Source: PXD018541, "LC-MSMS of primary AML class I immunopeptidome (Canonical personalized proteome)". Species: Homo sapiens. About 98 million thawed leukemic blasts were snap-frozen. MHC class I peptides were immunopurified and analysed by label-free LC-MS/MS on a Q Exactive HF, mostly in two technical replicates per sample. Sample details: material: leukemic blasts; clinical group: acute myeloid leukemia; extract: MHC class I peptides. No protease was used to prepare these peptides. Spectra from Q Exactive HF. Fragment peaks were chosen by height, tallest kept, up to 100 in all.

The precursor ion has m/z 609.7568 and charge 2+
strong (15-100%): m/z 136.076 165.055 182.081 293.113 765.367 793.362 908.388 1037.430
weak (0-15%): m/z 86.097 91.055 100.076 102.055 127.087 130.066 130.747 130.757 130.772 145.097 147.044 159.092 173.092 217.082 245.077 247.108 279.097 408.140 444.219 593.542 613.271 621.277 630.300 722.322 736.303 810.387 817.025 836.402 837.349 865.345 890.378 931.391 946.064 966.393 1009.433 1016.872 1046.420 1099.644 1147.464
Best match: ATDRWYDEY (confident, 99%)
Precursor mass error: +0.1 ppm; Intensity explained: 83%; Backbone bonds with an ion: 8 of 8; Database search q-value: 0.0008; Source protein: Peroxisomal targeting signal 1 receptor (PEX5, P50542); Protein's organism: Homo sapiens; Precursor neutral mass: 1217.499 Da; Order taken from the database: none
What each peak is: 182.081 y(1); 931.391 y(6); 1046.420 y(7); 1147.464 y(8); 173.092 b(2); 444.219 b(4); 630.300 b(5); 793.362 b(6); 908.388 b(7); 1037.430 b(8); 293.113 y(2)-18; 408.140 y(3)-18; 613.271 b(5)-17; 890.378 b(7)-18; 145.097 a(2); 765.367 a(6); 1009.433 a(8); 217.082 internal TD; 245.077 internal DE; 279.097 internal YD; 621.277 internal DRWY; 102.055 imm E; 136.076 imm Y; 159.092 imm W